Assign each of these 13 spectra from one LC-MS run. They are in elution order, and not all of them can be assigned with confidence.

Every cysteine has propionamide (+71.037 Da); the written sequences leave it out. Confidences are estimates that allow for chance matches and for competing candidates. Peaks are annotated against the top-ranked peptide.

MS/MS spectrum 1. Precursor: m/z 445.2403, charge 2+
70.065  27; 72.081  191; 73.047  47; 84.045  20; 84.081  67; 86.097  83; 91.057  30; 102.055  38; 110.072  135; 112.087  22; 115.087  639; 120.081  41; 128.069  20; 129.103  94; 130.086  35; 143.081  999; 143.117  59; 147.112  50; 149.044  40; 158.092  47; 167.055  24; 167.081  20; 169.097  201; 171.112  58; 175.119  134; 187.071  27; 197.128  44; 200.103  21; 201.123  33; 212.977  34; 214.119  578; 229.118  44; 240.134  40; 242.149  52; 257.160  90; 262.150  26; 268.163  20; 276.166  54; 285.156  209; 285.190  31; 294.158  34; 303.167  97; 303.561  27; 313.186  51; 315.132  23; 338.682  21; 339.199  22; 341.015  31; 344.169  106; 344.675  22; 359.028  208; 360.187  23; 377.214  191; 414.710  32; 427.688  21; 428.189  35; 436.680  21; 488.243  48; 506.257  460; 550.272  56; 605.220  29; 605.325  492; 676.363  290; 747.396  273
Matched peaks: b2 at 143.08, a2 at 115.09, b3 at 214.12, y7 at 605.33, y8 at 676.36, y9 at 747.40, b4 at 285.16, y7(2+) at 303.17, y1-H2O at 129.10, a4 at 257.16, imm. K-NH3 at 84.08, y1 at 147.11, y1-NH3 at 130.09, y7-H2O(2+) at 294.16, y8(2+) at 338.68
Top candidate: AAAAAAASGTK (very likely)

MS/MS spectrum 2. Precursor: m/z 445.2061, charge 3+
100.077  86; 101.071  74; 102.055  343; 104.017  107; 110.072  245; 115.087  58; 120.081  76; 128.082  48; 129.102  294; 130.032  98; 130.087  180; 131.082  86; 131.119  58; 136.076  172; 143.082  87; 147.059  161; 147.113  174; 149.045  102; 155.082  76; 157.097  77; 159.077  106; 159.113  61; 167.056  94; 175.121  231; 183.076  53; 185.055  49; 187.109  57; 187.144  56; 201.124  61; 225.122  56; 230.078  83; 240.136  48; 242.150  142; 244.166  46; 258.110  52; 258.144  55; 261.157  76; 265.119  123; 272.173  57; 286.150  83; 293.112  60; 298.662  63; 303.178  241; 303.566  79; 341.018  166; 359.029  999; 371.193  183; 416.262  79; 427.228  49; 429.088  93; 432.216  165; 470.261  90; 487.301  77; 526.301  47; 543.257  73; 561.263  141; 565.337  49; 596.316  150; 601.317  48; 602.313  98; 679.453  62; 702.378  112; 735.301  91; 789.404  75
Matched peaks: imm. E at 102.06, y2 at 303.18, y1 at 175.12, b3 at 371.19, y3 at 432.22, b2 at 242.15, y4 at 561.26, b4 at 470.26, y2-NH3 at 286.15, imm. Q at 101.07, y4-H2O at 543.26, b2-NH3 at 225.12
Top candidate: LQEVECEEQR (near certain)

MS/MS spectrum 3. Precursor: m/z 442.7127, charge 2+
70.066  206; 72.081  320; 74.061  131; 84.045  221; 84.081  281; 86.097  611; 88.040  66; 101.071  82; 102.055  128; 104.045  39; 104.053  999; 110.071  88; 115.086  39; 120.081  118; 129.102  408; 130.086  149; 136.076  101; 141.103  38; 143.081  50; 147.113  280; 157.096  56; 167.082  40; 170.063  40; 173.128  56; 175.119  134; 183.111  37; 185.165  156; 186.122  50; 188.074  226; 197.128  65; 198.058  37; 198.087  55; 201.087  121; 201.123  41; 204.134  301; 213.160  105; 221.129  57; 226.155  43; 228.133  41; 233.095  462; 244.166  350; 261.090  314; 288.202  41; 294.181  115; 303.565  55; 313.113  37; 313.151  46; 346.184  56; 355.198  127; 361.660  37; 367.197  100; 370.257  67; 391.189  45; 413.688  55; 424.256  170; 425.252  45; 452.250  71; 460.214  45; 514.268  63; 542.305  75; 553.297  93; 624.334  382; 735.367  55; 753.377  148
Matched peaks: imm. M at 104.05, a2 at 233.10, y1-H2O at 129.10, y6 at 624.33, b2 at 261.09, imm. K-NH3 at 84.08, y1 at 147.11, imm. E-H2O at 84.05, y1-NH3 at 130.09, y7 at 753.38, imm. T at 74.06, imm. E at 102.06, imm. F at 120.08, y2 at 294.18, y5 at 553.30, y4 at 452.25, y7-H2O at 735.37
Top candidate: MEATGTFK (near certain)

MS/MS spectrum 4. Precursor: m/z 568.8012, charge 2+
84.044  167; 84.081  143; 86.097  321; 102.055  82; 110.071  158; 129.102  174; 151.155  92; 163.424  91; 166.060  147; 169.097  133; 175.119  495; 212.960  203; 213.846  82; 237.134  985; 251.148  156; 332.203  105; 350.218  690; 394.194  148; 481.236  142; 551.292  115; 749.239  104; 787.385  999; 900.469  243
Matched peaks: y7 at 787.39, b2 at 237.13, b3 at 350.22, y1 at 175.12, imm. L/I at 86.10, y8 at 900.47, imm. Q-NH3 at 84.04, imm. H at 110.07, int HL at 251.15, y7(2+) at 394.19, b3-H2O at 332.20
Top candidate: VHLPQAAACR (very likely)

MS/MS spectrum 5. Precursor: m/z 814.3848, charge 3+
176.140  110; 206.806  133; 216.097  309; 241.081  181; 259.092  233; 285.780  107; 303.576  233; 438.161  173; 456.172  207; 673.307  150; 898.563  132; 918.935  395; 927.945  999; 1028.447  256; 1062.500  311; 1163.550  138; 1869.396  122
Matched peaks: y19(2+) at 927.95, y19-H2O(2+) at 918.94, y12 at 1062.50, int SQ at 216.10, b9 at 1028.45, b2 at 259.09, b4-H2O at 456.17, b2-H2O at 241.08, y13 at 1163.55
Top candidate: EESQLPQESLHTPTAEGASGSSAK (toss-up)

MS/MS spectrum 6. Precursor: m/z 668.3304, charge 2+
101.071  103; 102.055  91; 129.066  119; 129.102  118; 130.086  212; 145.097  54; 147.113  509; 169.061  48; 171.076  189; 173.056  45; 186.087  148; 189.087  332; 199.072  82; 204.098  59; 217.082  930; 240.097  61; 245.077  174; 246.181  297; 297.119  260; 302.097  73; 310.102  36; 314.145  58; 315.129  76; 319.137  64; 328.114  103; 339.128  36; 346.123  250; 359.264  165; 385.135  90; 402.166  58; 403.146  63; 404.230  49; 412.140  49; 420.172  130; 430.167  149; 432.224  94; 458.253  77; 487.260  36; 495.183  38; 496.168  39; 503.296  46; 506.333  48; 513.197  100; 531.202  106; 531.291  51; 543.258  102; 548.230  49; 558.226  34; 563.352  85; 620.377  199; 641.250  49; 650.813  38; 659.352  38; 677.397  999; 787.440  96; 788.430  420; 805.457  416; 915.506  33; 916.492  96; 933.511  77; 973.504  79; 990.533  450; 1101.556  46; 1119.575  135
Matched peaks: y7 at 677.40, b2 at 217.08, y1 at 147.11, y10 at 990.53, y8-NH3 at 788.43, y8 at 805.46, a2 at 189.09, y2 at 246.18, int EGQ-H2O at 297.12, b3 at 346.12, y1-NH3 at 130.09, y6 at 620.38, int DE at 245.08, y3 at 359.26, int GQ at 186.09, y11 at 1119.58, y1-H2O at 129.10, b5 at 531.20, b3-H2O at 328.11, imm. Q at 101.07, b5-H2O at 513.20, y9-NH3 at 916.49, imm. E at 102.06, b4-H2O at 385.14, y5 at 563.35, b2-H2O at 199.07, y10-NH3 at 973.50, y9 at 933.51, int EGQ at 315.13, int DEG at 302.10, int GGGF at 319.14, b4 at 403.15, int GQQ at 314.15, b6-H2O at 641.25, y4 at 506.33, y11-H2O at 1101.56, y10-NH3(2+) at 487.26
Top candidate: TDEGQQGGGFLVK (near certain)

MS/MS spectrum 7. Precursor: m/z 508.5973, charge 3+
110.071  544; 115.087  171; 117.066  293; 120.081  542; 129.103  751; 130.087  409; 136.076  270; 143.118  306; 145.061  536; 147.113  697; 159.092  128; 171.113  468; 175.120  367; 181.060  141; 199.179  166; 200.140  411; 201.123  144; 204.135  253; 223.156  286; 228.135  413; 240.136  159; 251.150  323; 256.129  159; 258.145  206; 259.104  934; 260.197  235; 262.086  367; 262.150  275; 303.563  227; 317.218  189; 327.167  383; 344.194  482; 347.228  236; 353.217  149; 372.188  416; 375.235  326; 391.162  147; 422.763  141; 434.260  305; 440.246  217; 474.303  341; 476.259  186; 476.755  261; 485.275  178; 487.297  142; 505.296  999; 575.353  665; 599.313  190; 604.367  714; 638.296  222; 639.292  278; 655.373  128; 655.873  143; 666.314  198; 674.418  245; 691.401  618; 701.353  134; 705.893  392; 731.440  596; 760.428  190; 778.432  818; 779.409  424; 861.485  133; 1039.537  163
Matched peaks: y5 at 505.30, b3 at 259.10, y8 at 778.43, y1-H2O at 129.10, y6 at 604.37, y1 at 147.11, y7 at 691.40, b2 at 145.06, a4 at 344.19, b4 at 372.19, y1-NH3 at 130.09, y4 at 434.26, a2 at 117.07, y3 at 347.23, y2 at 260.20, int SVA at 258.15, b6 at 599.31, y8-H2O at 760.43, b5 at 485.28, int SVA-H2O at 240.14
Top candidate: SGNIINM(ox)SSVASSIK (near certain)

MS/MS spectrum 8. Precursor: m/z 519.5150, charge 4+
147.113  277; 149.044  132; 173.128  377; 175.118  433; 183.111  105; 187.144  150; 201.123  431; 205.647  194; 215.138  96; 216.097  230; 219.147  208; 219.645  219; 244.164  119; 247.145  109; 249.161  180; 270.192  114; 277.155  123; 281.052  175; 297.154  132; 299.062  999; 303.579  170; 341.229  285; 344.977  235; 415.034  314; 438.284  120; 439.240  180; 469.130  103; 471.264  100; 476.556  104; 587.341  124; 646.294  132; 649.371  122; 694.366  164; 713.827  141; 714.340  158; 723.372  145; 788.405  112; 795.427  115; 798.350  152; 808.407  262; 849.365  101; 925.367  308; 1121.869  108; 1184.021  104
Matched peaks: b3 at 341.23, y1 at 147.11, b4(2+) at 219.65, y12(2+) at 713.83, b6 at 649.37, b4 at 438.28, b2 at 270.19, y7 at 849.37
Top candidate: LRAPPNPTLEHFYM(ox)TSGK (very likely)

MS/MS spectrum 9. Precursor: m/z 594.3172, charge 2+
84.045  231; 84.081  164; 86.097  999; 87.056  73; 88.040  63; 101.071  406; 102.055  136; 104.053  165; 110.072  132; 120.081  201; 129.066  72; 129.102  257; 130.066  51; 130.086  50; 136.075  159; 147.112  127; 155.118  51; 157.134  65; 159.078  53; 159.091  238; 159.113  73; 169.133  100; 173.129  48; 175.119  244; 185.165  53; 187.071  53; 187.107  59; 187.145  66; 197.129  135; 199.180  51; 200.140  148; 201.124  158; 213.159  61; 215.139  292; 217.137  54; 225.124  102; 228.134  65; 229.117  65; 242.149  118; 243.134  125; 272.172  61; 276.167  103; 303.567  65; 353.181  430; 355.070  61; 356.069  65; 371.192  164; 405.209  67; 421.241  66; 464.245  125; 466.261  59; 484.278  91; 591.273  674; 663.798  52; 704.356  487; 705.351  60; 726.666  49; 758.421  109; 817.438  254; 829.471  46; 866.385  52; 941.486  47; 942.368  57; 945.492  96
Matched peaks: imm. L/I at 86.10, y5 at 591.27, y6 at 704.36, b3-H2O at 353.18, imm. Q at 101.07, a2 at 215.14, y7 at 817.44, y1 at 175.12, imm. E-H2O at 84.05, b3 at 371.19, a1 at 102.06, b2 at 243.13, y8-H2O(2+) at 464.25, int LQ at 242.15, y2 at 276.17, b2-H2O at 225.12, y8 at 945.49, b4 at 484.28, y3 at 405.21, b4-H2O at 466.26, int GE at 187.07
Top candidate: ELQLLGEETR (near certain)

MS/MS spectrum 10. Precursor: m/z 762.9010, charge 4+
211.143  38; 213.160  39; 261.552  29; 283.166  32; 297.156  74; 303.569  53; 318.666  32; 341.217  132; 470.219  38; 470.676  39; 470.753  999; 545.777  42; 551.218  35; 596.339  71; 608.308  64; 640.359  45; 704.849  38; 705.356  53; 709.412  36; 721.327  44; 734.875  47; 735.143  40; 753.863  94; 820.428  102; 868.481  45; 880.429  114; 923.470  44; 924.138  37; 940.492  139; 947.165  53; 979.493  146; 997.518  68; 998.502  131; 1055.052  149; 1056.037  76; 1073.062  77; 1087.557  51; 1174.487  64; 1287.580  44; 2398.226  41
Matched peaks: y7(2+) at 470.75, b20(2+) at 1055.05, y7 at 940.49, b15(2+) at 820.43, y13-NH3(2+) at 753.86, b6 at 596.34, b19(2+) at 997.52, int PRPEQ at 608.31, y12(2+) at 705.36, y7-NH3 at 923.47, int VI at 213.16, b2 at 211.14, int PTGVD at 470.22, b7 at 709.41
Top candidate: IPAQSVILLHACAHNPTGVDPRPEQWK (toss-up)

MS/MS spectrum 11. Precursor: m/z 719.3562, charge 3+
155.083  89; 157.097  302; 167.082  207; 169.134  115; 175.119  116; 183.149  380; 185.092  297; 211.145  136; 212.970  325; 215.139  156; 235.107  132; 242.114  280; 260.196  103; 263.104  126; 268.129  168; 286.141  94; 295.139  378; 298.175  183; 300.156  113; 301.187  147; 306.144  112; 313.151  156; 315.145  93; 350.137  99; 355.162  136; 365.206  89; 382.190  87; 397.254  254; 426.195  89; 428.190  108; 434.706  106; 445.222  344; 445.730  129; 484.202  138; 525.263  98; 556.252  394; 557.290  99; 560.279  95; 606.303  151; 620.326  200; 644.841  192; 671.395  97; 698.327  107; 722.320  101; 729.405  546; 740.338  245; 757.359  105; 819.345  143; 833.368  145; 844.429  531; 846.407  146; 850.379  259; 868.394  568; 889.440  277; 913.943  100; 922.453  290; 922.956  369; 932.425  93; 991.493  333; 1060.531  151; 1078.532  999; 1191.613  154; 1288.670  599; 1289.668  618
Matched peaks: b11 at 1078.53, y12+i at 1289.67, y12 at 1288.67, b9 at 868.39, y7 at 729.41, y8 at 844.43, int PGSWQ at 556.25, int PL-CO at 183.15, b4-H2O at 295.14, y17(2+)+i at 922.96, y9 at 991.49, int PS-CO at 157.10, int PS at 185.09, y17(2+) at 922.45, int GPS at 242.11, b9-H2O at 850.38, y3 at 397.25, b8 at 740.34, int PS-H2O at 167.08, y12(2+) at 644.84, int PLS at 298.18, b4 at 313.15, y11 at 1191.61, b11-H2O at 1060.53, int PL at 211.15, int SF at 235.11, int FD at 263.10, int PGSW at 428.19, y2 at 260.20, b8-H2O at 722.32, y17-NH3(2+) at 913.94, int SFD at 350.14, int WQ at 315.15, int PSPGS at 426.20, int GP at 155.08, y7(2+) at 365.21
Top candidate: AGPSPGSWQPLSFDGGAFHLK (near certain)

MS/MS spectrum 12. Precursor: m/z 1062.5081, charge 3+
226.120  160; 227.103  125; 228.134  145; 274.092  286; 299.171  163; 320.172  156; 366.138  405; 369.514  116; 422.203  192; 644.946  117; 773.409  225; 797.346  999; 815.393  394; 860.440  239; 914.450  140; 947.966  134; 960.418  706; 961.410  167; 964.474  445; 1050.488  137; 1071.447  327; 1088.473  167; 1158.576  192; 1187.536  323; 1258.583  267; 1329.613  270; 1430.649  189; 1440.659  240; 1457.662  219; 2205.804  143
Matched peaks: y7 at 797.35, y8 at 960.42, b17(2+) at 964.47, b14(2+) at 815.39, y9-NH3 at 1071.45, y10 at 1187.54, y12 at 1329.61, y11 at 1258.58, y13-NH3 at 1440.66, b7 at 860.44, b6 at 773.41, y13 at 1457.66, y4 at 422.20, y9 at 1088.47, int VQA at 299.17, b2 at 320.17, int VQ at 228.13, y19(2+) at 1050.49, int PE at 227.10
Top candidate: RYPGWLSPEACVQAVQAAVQYPYDMGSK (very likely)

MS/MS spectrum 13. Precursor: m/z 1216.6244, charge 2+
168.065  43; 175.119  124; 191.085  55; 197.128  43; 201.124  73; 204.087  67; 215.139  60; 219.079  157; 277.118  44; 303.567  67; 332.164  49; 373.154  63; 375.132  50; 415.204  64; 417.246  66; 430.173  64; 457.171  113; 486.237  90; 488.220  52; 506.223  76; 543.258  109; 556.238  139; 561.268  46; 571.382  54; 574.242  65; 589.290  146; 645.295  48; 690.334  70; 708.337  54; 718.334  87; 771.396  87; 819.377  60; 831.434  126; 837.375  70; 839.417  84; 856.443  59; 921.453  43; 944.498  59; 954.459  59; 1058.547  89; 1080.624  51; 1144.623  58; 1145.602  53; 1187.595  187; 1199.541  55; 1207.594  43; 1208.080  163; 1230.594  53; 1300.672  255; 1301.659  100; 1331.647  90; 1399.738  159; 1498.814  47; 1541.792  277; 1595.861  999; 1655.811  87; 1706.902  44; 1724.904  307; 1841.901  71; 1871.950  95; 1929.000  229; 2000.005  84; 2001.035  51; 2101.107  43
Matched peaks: y14 at 1595.86, y15 at 1724.90, y11 at 1300.67, y17 at 1929.00, y10 at 1187.60, y12 at 1399.74, b2 at 219.08, y5 at 589.29, y7 at 831.43, y1 at 175.12, b6-H2O at 543.26, y16 at 1871.95, b5-H2O at 486.24, y9 at 1058.55, y6 at 718.33, y18 at 2000.01, b8 at 837.38, b7-H2O at 690.33, y3 at 417.25, b4-H2O at 415.20, b8-H2O at 819.38, int IT at 215.14, y8 at 944.50, a2 at 191.09, b7 at 708.34, b3 at 332.16, y13 at 1498.81, b6 at 561.27, y15-H2O at 1706.90, int FE at 277.12, precursor-H2O(2+) at 1207.59, int PV at 197.13, y19 at 2101.11
Top candidate: SMITAGFEPVVIENILEGDELR (near certain)

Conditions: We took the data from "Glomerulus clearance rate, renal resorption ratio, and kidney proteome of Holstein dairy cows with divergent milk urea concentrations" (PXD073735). In terms of species, the sample is from Bos taurus. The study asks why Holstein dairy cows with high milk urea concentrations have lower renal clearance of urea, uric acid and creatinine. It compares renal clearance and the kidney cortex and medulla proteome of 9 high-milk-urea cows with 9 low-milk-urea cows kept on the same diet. Sample details: strain: German Holstein; material: kidney cortex and medulla; medium: total mixed ration, 15% crude protein. Peptides were generated by digestion with trypsin. MS/MS acquired on Q Exactive HF.